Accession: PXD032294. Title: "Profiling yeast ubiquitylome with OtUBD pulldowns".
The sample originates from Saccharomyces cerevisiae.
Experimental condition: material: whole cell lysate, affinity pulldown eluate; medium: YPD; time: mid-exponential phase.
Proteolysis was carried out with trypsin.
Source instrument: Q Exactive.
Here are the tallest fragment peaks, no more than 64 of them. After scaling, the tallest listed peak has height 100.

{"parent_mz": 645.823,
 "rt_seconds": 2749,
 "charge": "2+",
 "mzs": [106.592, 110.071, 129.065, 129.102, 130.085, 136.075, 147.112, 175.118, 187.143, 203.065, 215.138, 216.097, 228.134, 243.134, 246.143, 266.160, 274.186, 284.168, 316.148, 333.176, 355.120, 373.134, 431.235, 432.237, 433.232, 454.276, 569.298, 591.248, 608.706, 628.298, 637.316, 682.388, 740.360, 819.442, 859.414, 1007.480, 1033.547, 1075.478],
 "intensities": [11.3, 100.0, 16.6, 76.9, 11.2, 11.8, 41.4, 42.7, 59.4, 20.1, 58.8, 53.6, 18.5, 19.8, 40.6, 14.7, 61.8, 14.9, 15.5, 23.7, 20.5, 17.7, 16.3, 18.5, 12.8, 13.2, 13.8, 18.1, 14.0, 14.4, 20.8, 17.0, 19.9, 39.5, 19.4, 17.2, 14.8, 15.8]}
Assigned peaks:
mz,ion
110.071,immonium H
129.102,y1-H2O
130.085,y1-NH3
147.112,y1
266.160,y2-H2O
284.168,y2
355.120,b3-H2O
373.134,b3
454.276,y4
569.298,y5
591.248,b5-H2O
637.316,precursor-NH3^2+
682.388,y6
819.442,y7
1007.480,b9
1033.547,y9
Peptide candidates:
1. EQDVHLDGIHK (99%)
PTMs: none
Molecular formula: C55H87N17O19
Theoretical neutral mass: 1289.6364 Da
Share of listed intensity explained: 44%
Bond coverage: 8 of 10
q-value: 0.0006
Protein match: t-SNARE affecting a late Golgi compartment protein 1 (TLG1, Q03322)
Residues: 137-147
Taxon: Saccharomyces cerevisiae
Precursor neutral mass: 1289.631 Da
Stretches of unproven order: E1-Q2, G8-I9